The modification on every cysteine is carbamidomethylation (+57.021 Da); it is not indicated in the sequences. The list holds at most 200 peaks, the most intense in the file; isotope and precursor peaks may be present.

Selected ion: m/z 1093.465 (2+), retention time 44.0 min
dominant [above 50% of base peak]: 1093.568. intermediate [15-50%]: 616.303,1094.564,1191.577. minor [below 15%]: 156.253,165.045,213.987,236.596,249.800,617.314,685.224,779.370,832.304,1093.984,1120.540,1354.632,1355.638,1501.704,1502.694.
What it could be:
1) EEECHFYAGGQVYPGEASR, 90%
PTMs: only the fixed ones
Formula: C94H132N26O33S
Calculated mass: 2184.9171 Da
Share of listed intensity explained: 36%
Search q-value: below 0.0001
Species: Homo sapiens
Observed mass: 2184.915 Da
Fragment assignments:
* 616.303 = y6
* 685.224 = b5
* 779.370 = y7
* 832.304 = b6
* 1120.540 = y11
* 1191.577 = y12
* 1354.632 = y13
* 1355.638 = y13 iso1
* 1501.704 = y14

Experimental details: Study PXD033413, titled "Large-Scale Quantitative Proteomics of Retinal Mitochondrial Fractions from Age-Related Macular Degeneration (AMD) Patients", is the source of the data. Sample from Homo sapiens. The sample: material: retinal pigment epithelium, organelle-enriched fraction; clinical group: no AMD (Minnesota Grading System stage 1). enzyme=trypsin. Measurements were performed with Orbitrap Fusion Lumos as the instrument.